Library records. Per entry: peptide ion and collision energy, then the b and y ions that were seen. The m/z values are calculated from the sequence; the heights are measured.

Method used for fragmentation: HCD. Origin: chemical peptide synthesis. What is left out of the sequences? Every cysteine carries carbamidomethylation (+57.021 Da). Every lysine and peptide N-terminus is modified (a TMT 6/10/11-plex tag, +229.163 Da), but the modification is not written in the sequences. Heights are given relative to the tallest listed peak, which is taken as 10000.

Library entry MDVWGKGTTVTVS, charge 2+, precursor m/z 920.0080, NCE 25
361.2107   800 b1+
476.2376   3000 b2+
575.3060   1300 b3+
588.3360   900 b6++
616.8467   400 b7++
667.3705   900 b8++
717.8944   1801 b9++
761.3854   800 b4+
767.4286   6201 b10++
817.9525   6201 b11++
867.4866   10000 b12++
1078.6306   800 y9+
1264.7098   400 y10+
1363.7783   600 y11+

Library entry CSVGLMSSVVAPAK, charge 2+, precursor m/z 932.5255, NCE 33
376.2757   2900 y1+
390.2009   1899 b1+
447.3128   300 y2+
477.2329   1700 b2+
544.3656   10000 y3+
576.3013   2200 b3+
615.4027   4600 y4+
633.3228   1801 b4+
714.4711   1899 y5+
746.4068   2800 b5+
813.5396   500 y6+
877.4473   1600 b6+
964.4794   900 b7+
987.6036   1100 y8+
1051.5114   1100 b8+
1118.6440   900 y9+
1150.5798   1400 b9+
1231.7281   200 y10+
1249.6482   1899 b10+
1288.7496   800 y11+
1320.6853   2000 b11+
1387.8180   100 y12+
1474.8501   300 y13+
1488.7751   200 b13+

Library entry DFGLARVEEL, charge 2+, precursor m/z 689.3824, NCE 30
132.1019   600 y1+
261.1445   700 y2+
345.1971   7998 b1+
445.2583   3401 b6++
492.2656   1300 b2+
494.7925   1000 b7++
549.2870   700 b3+
559.3138   7100 b8++
623.8351   10000 b9++
645.3566   400 y5+
662.3711   2800 b4+
716.3937   500 y6+
733.4082   1300 b5+
829.4778   400 y7+
886.4993   1100 y8+
1033.5676   4900 y9+